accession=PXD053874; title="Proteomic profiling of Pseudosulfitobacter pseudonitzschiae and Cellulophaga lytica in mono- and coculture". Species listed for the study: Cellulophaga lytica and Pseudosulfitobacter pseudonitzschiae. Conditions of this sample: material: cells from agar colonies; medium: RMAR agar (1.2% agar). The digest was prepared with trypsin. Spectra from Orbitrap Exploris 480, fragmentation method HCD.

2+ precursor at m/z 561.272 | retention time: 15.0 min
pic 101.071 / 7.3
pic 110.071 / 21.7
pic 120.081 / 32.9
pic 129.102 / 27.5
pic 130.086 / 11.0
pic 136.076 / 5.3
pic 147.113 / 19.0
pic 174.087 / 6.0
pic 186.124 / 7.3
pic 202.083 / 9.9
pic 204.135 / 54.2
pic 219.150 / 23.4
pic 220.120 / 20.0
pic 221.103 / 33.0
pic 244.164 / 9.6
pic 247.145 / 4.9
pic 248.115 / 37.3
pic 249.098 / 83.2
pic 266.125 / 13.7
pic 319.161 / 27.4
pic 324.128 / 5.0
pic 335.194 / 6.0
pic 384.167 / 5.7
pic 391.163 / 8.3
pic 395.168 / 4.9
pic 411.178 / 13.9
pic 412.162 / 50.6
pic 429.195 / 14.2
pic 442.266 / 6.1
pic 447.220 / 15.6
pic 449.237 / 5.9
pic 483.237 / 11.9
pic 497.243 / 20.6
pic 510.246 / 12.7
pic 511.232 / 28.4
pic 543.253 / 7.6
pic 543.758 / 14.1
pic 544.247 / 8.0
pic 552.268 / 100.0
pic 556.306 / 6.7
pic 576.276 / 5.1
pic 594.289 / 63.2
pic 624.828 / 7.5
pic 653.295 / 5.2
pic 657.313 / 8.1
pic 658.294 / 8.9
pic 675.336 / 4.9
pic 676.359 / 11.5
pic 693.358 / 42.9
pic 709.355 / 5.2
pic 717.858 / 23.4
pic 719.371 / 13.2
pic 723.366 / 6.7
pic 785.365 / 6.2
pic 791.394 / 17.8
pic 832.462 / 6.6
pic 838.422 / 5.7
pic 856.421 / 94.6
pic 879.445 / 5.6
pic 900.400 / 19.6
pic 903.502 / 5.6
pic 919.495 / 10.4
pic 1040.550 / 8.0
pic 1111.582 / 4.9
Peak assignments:
mz,ion
147.113,y1
204.135,y2
319.161,y3
447.220,y4
594.289,y5
693.358,y6
856.421,y7
497.243,y8^2+
266.125,b2
129.102,y1-18
130.086,y1-17
186.124,y2-18
576.276,y5-18
248.115,b2-18
249.098,b2-17
411.178,b3-18
412.162,b3-17
510.246,b4-18
511.232,b4-17
657.313,b5-18
658.294,b5-17
900.400,b7-18
101.071,a1
552.268,precursor-18^2+
219.150,internal VF-28
247.145,internal VF
391.163,internal FQD
110.071,imm. H
120.081,imm. F
136.076,imm. Y
Best candidate: QHYVFQDGK
Chance of being right: 99%
Mods: none; Elemental formula: C51H72N14O15; Theoretical neutral mass: 1120.5302 Da; Matched intensity: 73%; Bond coverage: 8 of 8; Protein match: Beta-ketoacyl-[acyl-carrier-protein] synthase III (fabH, F0RGR7); Precursor neutral mass: 1120.529 Da; Order not fixed by the main ion series: none
Probable co-eluting peptide: NSSLYNPTPK, 2+, precursor 560.79. Ions: b2 202.083, y2 244.164, y4 442.266, y5 556.306, y6 719.371, y7 832.462, y8 919.495